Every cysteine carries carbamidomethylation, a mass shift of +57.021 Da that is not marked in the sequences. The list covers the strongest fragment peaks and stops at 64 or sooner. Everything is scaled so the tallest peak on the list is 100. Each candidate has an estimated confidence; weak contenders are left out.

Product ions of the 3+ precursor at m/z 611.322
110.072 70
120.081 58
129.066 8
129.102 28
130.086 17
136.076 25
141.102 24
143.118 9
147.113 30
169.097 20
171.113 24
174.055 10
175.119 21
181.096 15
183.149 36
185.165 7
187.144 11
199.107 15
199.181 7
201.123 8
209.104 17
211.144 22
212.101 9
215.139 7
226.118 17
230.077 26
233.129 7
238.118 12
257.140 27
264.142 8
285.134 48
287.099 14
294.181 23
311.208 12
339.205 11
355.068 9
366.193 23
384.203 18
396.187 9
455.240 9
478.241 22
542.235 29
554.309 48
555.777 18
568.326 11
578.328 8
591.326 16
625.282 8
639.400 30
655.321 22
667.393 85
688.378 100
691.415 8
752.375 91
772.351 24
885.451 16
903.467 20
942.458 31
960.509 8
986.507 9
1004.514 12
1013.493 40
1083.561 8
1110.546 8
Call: HFVLGLPTGGTPLGM(ox)YR
Confidence in the match: 99%
Elemental formula: C84H130N22O22S | Share of listed intensity explained: 53% | Bond coverage: 8 of 16 | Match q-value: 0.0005
Annotated peaks: 110.072 -> imm H, 120.081 -> imm F, 136.076 -> imm Y, 175.119 -> y1, 257.140 -> a2, 285.134 -> b2, 366.193 -> b3-H2O, 384.203 -> b3, 478.241 -> y4-CH4SO, 542.235 -> y4, 554.309 -> b5, 591.326 -> y5-CH4SO, 639.400 -> a6, 655.321 -> y5, 667.393 -> b6, 688.378 -> y6-CH4SO, 752.375 -> y6, 903.467 -> y9-CH4SO, 1004.514 -> y10-CH4SO

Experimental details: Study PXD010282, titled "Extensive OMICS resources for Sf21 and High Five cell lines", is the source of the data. The study covers Spodoptera frugiperda and Trichoplusia ni. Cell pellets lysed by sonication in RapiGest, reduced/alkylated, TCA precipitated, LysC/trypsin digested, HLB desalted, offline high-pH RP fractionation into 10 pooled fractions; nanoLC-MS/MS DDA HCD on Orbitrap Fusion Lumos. Experimental condition: strain: Sf21; material: cells; extract: tryptic peptides, high pH reversed-phase prefractionated; method: MaxQuant Andromeda peak list, HCD FTMS. Digestion protease: trypsin. Processing: isotope clusters collapsed and converted to charge 1; other peaks left as measured.